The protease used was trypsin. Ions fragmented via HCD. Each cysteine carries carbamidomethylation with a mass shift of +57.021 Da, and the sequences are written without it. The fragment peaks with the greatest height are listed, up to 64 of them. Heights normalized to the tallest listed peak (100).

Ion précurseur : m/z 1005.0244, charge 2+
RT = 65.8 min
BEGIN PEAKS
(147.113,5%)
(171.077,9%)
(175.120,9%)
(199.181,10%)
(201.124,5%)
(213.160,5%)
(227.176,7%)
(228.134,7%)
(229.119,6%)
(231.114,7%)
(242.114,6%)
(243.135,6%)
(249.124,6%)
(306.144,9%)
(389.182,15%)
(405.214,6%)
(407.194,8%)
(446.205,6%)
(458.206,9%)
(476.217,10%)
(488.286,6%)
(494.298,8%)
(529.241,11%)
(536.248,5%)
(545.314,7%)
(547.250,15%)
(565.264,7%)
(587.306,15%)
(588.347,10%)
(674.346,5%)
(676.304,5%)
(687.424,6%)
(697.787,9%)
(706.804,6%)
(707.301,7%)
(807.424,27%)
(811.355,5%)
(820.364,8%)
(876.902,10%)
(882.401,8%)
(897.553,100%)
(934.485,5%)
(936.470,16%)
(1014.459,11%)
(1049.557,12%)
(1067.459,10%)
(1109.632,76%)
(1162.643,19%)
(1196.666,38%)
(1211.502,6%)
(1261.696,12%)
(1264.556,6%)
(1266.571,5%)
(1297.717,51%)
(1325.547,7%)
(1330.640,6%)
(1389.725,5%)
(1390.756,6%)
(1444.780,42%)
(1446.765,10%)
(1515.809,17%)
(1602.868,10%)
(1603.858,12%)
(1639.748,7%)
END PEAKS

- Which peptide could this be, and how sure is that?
  SAFTSAFTSPDPIVASAALR
Conf.: 0.99

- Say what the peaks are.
  175.120 y1+, 213.160 int IV, 231.114 int FT-H2O, 249.124 int FT, 306.144 b3+, 389.182 b4-H2O+, 407.194 b4+, 476.217 b5-H2O+, 547.250 b6-H2O+, 565.264 b6+, 588.347 y6+, 687.424 y7+, 882.401 b9-H2O+, 897.553 y9+, 1109.632 y11+, 1196.666 y12+, 1297.717 y13+, 1444.780 y14+, 1515.809 y15+, 1602.868 y16+, 1603.858 y16+ iso1
Further peaks fit a co-eluting peptide: ALEAGMHGDNASGNSLNLVIIEPSETVFK, charge 3, m/z 1005.17; its peaks: 147.113 y1+, 494.298 y4+, 807.424 y7+, 936.470 y8+, 1049.557 y9+, 1067.459 b11+, 1162.643 y10+